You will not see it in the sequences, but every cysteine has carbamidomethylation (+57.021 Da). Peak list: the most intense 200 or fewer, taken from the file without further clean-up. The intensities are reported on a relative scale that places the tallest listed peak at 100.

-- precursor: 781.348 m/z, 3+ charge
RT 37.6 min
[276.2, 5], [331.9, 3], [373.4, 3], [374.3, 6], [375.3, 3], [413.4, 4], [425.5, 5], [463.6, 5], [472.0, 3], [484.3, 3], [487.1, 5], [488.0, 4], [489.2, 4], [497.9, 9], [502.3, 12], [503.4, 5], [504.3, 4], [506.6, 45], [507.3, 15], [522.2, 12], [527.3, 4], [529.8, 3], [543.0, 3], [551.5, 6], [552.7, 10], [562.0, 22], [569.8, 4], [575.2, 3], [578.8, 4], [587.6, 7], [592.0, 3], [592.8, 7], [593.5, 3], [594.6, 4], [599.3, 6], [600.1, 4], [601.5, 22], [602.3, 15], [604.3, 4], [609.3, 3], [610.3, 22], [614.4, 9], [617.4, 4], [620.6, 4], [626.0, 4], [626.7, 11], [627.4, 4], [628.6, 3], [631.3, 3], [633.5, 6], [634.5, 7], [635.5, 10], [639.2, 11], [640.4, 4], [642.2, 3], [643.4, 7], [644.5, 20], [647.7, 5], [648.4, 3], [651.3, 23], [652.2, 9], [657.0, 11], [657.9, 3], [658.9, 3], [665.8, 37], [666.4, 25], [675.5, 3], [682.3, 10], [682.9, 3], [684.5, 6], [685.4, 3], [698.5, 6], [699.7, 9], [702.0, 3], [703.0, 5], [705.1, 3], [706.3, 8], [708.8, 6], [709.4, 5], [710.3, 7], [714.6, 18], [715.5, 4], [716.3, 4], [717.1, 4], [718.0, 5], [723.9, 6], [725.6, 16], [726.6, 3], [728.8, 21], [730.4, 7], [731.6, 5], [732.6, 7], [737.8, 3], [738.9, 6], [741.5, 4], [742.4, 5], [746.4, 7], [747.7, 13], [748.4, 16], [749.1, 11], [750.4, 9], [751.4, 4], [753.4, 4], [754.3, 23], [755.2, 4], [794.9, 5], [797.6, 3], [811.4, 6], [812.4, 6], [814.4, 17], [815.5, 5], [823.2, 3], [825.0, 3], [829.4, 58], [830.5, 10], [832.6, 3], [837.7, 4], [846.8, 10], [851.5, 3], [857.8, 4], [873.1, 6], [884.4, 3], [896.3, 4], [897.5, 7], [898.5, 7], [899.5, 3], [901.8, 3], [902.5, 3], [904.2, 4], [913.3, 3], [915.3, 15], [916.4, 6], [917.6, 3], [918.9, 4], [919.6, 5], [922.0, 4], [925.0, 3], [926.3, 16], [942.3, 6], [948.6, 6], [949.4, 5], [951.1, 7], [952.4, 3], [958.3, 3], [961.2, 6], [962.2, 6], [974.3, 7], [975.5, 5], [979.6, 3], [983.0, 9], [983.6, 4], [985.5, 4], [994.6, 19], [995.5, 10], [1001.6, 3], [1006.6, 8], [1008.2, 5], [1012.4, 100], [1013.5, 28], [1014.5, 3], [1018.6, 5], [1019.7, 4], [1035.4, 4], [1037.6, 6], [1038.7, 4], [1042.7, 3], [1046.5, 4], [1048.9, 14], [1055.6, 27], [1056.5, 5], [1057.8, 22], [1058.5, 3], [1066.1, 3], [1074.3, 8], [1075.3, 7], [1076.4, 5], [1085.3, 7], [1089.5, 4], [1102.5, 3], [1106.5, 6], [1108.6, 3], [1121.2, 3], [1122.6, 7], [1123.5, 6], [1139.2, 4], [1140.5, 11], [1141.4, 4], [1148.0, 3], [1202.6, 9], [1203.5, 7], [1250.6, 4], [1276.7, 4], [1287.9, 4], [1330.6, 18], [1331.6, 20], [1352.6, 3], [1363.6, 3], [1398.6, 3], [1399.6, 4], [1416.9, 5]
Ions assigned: y4 522.2, y5 +E 651.3, y6 +Y 814.4, y7 +T 915.3, y8 +P 1012.4, y8^2 506.6, y9 +Q 1140.5, y10^2 +M[Oxidation] 644.5, y17^2 1057.8, b5 599.3, b7 +DD 829.4, b8 +P 926.3, b9 +E 1055.6, b10 +M[Oxidation] 1202.6, b11 +Q 1330.6, b11^2 665.8, b14^2 +PTY 846.8, y8-H2O 994.6, y9-H2O^2 562.0, y10-H2O^2 635.5, b11-H2O^2 657.0, b12^2 or b6 714.6, y5 isotope 652.2, y6 isotope 815.5, b7 isotope 830.5, y7 isotope 916.4, y8-H2O isotope 995.5, y8 isotope 1013.5, b9 isotope 1056.5, y9 isotope 1141.4, b10 isotope 1203.5
Proposed sequence: LDTLRDDPEM[Oxidation]QPTYEM[Oxidation]AER
Probability: 99%
PTMs: oxidation on M10 and oxidation on M16; Formula: C96H152N26O38S2; Calculated mass: 2341.0202 Da; Intensity explained: 38%; Backbone bonds with an ion: 11 of 18; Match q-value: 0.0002; Protein: Radial spoke head 6 homolog A (RSPH6A, A0A287AGL6); Residues: 264-282; Precursor neutral mass: 2341.022 Da

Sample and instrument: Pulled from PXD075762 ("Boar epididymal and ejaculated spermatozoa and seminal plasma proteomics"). Biological source: Sus scrofa domesticus. The sample: strain: Pietrain; material: ejaculated spermatozoa; health: mature fertile; fraction: gel band 3; extract: SDS extraction, SDS-PAGE in-gel tryptic digest. Digestion protease: trypsin. MS/MS on LTQ Orbitrap Velos, fragmentation by CID. MS2 resolution: low (0.5 m/z tolerance).